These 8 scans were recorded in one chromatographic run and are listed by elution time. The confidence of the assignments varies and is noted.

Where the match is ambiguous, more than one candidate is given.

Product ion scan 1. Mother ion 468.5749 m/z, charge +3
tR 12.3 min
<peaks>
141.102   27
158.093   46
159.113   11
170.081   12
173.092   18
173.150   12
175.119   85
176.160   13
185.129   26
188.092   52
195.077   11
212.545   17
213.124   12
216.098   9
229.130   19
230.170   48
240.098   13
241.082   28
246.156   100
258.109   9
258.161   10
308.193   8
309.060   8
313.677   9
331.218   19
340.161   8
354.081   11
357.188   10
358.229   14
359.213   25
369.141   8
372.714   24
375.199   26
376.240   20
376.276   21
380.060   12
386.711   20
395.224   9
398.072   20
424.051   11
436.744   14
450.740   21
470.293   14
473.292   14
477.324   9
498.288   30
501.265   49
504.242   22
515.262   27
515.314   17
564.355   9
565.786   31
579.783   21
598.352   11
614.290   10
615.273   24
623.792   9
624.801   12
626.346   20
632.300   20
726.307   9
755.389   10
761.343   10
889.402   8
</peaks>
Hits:
1) (tmt)-ERQEQEEAR (secure, 99%)
Fragment ions:
| m/z | ion |
|---|---|
| 175.119 | y1 +R |
| 246.156 | y2 +A |
| 375.199 | y3 +E |
| 504.242 | y4 +E |
| 632.300 | y5 +Q |
| 761.343 | y6 +E |
| 889.402 | y7 +Q |
| 359.213 | b1 +(tmt)-E |
| 515.314 | b2 +R |
| 258.161 | b2^2 |
| 386.711 | b4^2 +QE |
| 450.740 | b5^2 +Q |
| 515.262 | b6^2 +E |
| 579.783 | b7^2 +E |
| 158.093 | y1-NH3 |
| 229.130 | y2-NH3 |
| 357.188 | y3-H2O |
| 614.290 | y5-H2O |
| 615.273 | y5-NH3 |
| 498.288 | b2-NH3 |
| 626.346 | b3-NH3 |
| 313.677 | b3-NH3^2 |
| 755.389 | b4-NH3 |
| 331.218 | a1 |
| 240.098 | int(QE-H2O) |
| 258.109 | int(QE) |
| 230.170 | cleaved tag |

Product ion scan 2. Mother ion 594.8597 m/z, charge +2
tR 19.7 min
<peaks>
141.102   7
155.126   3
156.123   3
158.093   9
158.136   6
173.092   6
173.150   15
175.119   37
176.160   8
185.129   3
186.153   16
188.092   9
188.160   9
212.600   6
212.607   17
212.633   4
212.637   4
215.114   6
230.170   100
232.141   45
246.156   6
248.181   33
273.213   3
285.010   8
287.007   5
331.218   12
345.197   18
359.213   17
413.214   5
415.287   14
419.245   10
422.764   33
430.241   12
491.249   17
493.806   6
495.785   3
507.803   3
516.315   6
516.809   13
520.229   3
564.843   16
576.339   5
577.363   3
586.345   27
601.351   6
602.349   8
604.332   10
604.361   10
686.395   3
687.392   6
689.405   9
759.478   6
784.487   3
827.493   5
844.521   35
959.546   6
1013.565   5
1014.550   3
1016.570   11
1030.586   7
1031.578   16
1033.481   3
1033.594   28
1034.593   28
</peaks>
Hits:
1) (tmt)-DGK(tmt)PSAR (favoured, 80%)
Fragment ions:
| m/z | ion |
|---|---|
| 175.119 | y1 +R |
| 246.156 | y2 +A |
| 430.241 | y4 +PS |
| 844.521 | y6 +GK(tmt) |
| 422.764 | y6^2 |
| 345.197 | b1 +(tmt)-D |
| 759.478 | b3 +GK(tmt) |
| 507.803 | b6^2 +PSA |
| 158.093 | y1-NH3 |
| 413.214 | y4-NH3 |
| 827.493 | y6-NH3 |
| 586.345 | parent-NH3^2 |
| 230.170 | cleaved tag |

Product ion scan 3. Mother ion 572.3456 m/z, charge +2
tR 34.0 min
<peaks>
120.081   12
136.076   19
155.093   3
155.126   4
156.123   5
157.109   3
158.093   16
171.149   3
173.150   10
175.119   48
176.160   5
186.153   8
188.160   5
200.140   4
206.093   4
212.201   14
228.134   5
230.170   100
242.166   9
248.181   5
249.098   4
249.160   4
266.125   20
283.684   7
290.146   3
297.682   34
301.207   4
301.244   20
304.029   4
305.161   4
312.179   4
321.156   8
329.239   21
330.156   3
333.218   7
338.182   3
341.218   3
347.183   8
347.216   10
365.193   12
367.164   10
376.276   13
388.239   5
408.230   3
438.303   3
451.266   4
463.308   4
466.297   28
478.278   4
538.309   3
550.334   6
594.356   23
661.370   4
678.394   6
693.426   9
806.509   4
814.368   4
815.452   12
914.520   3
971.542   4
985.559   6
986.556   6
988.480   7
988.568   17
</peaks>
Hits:
1) (tmt)-VHQVLYR (secure, 99%)
Fragment ions:
| m/z | ion |
|---|---|
| 175.119 | y1 +R |
| 338.182 | y2 +Y |
| 451.266 | y3 +L |
| 550.334 | y4 +V |
| 678.394 | y5 +Q |
| 815.452 | y6 +H |
| 408.230 | y6^2 |
| 329.239 | b1 +(tmt)-V |
| 466.297 | b2 +H |
| 594.356 | b3 +Q |
| 693.426 | b4 +V |
| 347.216 | b4^2 |
| 806.509 | b5 +L |
| 157.109 | y1-H2O |
| 158.093 | y1-NH3 |
| 321.156 | y2-NH3 |
| 661.370 | y5-NH3 |
| 301.244 | a1 |
| 438.303 | a2 |
| 341.218 | int(QVL) |
| 365.193 | int(HQV) |
| 478.278 | int(HQVL) |
| 136.076 | imm. Y |
| 230.170 | cleaved tag |

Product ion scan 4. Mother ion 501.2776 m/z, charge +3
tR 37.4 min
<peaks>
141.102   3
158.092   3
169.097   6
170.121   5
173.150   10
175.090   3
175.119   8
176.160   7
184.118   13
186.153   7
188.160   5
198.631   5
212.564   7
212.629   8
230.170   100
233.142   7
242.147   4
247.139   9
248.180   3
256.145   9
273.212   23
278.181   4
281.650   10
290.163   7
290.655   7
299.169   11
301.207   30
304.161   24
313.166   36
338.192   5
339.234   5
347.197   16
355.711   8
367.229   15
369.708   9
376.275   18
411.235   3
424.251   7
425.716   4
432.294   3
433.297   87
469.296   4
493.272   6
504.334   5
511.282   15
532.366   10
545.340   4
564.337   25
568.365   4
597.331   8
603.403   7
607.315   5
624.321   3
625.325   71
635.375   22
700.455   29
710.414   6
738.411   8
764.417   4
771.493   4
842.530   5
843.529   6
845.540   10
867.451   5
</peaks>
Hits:
1) (tmt)-HGSNLEAMGK(tmt) (secure, 99%)
Fragment ions:
| m/z | ion |
|---|---|
| 376.275 | y1 +K(tmt) |
| 433.297 | y2 +G |
| 564.337 | y3 +M |
| 635.375 | y4 +A |
| 764.417 | y5 +E |
| 367.229 | b1 +(tmt)-H |
| 184.118 | b1^2 |
| 424.251 | b2 +G |
| 212.629 | b2^2 |
| 511.282 | b3 +S |
| 256.145 | b3^2 |
| 625.325 | b4 +N |
| 313.166 | b4^2 |
| 738.411 | b5 +L |
| 369.708 | b5^2 |
| 867.451 | b6 +E |
| 493.272 | b3-H2O |
| 247.139 | b3-H2O^2 |
| 607.315 | b4-H2O |
| 304.161 | b4-H2O^2 |
| 425.716 | b6-NH3^2 |
| 339.234 | a1 |
| 597.331 | a4 |
| 710.414 | a5 |
| 230.170 | cleaved tag |

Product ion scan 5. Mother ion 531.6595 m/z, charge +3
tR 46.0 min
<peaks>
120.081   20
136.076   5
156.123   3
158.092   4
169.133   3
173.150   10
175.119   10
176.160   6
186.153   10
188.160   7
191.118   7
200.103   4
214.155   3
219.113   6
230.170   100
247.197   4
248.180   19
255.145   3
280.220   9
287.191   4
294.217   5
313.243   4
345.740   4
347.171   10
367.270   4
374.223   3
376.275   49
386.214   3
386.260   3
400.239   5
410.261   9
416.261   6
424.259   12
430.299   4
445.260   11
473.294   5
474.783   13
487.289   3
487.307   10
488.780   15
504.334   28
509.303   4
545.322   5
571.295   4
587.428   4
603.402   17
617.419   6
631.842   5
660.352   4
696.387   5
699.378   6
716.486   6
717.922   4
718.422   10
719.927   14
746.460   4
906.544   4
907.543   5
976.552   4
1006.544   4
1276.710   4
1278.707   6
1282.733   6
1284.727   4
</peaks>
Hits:
1) (tmt)-K(tmt)MEELQK(tmt) (secure, 99%)
Fragment ions:
| m/z | ion |
|---|---|
| 376.275 | y1 +K(tmt) |
| 504.334 | y2 +Q |
| 617.419 | y3 +L |
| 746.460 | y4 +E |
| 1006.544 | y6 +ME |
| 587.428 | b1 +(tmt)-K(tmt) |
| 294.217 | b1^2 |
| 424.259 | b3^2 +ME |
| 976.552 | b4 +E |
| 488.780 | b4^2 |
| 545.322 | b5^2 +L |
| 487.307 | y2-NH3 |
| 230.170 | cleaved tag |

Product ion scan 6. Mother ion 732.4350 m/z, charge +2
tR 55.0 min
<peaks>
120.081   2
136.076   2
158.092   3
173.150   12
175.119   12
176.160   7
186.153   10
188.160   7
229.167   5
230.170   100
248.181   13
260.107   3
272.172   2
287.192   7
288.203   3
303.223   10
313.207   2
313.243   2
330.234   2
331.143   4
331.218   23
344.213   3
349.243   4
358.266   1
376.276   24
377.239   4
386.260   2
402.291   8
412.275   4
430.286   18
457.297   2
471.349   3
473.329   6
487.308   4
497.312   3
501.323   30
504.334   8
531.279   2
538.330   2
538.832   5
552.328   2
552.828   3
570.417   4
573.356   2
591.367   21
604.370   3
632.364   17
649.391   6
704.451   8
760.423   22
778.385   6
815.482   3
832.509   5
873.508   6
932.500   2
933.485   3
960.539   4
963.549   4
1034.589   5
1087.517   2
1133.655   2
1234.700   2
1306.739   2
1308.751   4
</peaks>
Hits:
1) (tmt)-TVAMQISQK(tmt) (secure, 99%)
Fragment ions:
| m/z | ion |
|---|---|
| 376.276 | y1 +K(tmt) |
| 504.334 | y2 +Q |
| 591.367 | y3 +S |
| 704.451 | y4 +I |
| 832.509 | y5 +Q |
| 963.549 | y6 +M |
| 1034.589 | y7 +A |
| 1133.655 | y8 +V |
| 331.218 | b1 +(tmt)-T |
| 430.286 | b2 +V |
| 501.323 | b3 +A |
| 632.364 | b4 +M |
| 760.423 | b5 +Q |
| 873.508 | b6 +I |
| 960.539 | b7 +S |
| 358.266 | y1-H2O |
| 487.308 | y2-NH3 |
| 573.356 | y3-H2O |
| 344.213 | y4-NH3^2 |
| 815.482 | y5-NH3 |
| 412.275 | b2-H2O |
| 303.223 | a1 |
| 402.291 | a2 |
| 473.329 | a3 |
| 604.370 | a4 |
| 260.107 | int(MQ) |
| 331.143 | int(AMQ) |
| 230.170 | cleaved tag |

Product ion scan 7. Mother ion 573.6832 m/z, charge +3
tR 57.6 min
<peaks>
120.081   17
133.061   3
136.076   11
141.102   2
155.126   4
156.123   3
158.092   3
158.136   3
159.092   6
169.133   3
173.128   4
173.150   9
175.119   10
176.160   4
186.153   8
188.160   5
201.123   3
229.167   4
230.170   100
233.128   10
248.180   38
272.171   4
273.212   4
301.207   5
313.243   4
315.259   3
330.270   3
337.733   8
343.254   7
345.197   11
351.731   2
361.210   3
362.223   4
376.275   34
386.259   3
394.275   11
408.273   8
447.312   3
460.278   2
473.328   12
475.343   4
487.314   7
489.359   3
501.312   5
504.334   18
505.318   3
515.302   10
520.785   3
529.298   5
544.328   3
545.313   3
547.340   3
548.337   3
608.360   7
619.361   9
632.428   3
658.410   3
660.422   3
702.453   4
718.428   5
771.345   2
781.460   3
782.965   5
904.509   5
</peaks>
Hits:
1) (tmt)-DK(tmt)IWVDQK(tmt) (secure, 99%)
Fragment ions:
| m/z | ion |
|---|---|
| 376.275 | y1 +K(tmt) |
| 504.334 | y2 +Q |
| 619.361 | y3 +D |
| 718.428 | y4 +V |
| 904.509 | y5 +W |
| 345.197 | b1 +(tmt)-D |
| 702.453 | b2 +K(tmt) |
| 351.731 | b2^2 |
| 408.273 | b3^2 +I |
| 501.312 | b4^2 +W |
| 608.360 | b6^2 +VD |
| 159.092 | imm. W |
| 230.170 | cleaved tag |

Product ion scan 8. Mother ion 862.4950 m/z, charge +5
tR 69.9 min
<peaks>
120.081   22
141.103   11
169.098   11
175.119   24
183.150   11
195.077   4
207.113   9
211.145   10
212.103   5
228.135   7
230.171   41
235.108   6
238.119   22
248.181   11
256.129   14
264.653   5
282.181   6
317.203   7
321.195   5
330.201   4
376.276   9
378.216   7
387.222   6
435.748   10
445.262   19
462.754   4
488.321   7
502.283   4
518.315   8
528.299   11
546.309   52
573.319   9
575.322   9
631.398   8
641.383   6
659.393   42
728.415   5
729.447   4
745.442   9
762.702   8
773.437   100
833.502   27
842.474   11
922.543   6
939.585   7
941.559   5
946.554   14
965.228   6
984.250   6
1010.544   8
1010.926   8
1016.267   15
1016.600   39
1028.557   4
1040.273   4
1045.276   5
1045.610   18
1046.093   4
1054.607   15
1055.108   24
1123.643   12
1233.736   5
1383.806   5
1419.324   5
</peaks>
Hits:
1) (tmt)-SQTLNPASFSPLATQAK(tmt)PEK(tmt)PSTLQRPQETVIR (probable, 90%)
Fragment ions:
| m/z | ion |
|---|---|
| 175.119 | y1 +R |
| 488.321 | y4 +TVI |
| 842.474 | y7 +PQE |
| 941.559 | y14^2 |
| 1054.607 | y16^2 +PE |
| 922.543 | y20^3 |
| 1016.267 | y23^3 +PLA |
| 1045.276 | y24^3 +S |
| 317.203 | b1 +(tmt)-S |
| 445.262 | b2 +Q |
| 546.309 | b3 +T |
| 659.393 | b4 +L |
| 773.437 | b5 +N |
| 1028.557 | b8 +PAS |
| 1045.610 | y16-H2O^2 |
| 1046.093 | y16-NH3^2 |
| 528.299 | b3-H2O |
| 641.383 | b4-H2O |
| 1010.544 | b8-H2O |
| 1383.806 | b20-H2O^2 |
| 518.315 | a3 |
| 631.398 | a4 |
| 745.442 | a5 |
| 141.103 | int(PA-CO) |
| 169.098 | int(PA) |
| 183.150 | int(PL-CO) |
| 207.113 | int(SF-CO) |
| 211.145 | int(PL) |
| 212.103 | int(NP) |
| 228.135 | int(LN) |
| 235.108 | int(SF) |
| 238.119 | int(PAS-H2O) |
| 256.129 | int(PAS) |
| 282.181 | int(PLA) |
| 120.081 | imm. F |
| 230.171 | cleaved tag |
| 1016.600 | y23^3 13C |
| 1055.108 | y16^2 13C |

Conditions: This one is from Mus musculus. Mice were colonized from birth with the minimal microbiota Oligo-MM with or without Extibacter muris and fed a low-fat or high-fat diet for eight weeks. Liver proteomes were measured by TMT-labelled untargeted proteomics to assess the effect of E. muris colonization. Liver lysed in urea/CHAPS buffer, desalted, TMT-10-plex labelled; nano-UPLC (C18, 150 min gradient) on Q Exactive HF; search against mouse UniProt in ProteomeDiscoverer 2.2. The sample: material: liver. For digestion, trypsin was used. Acquisition was done on Q Exactive HF.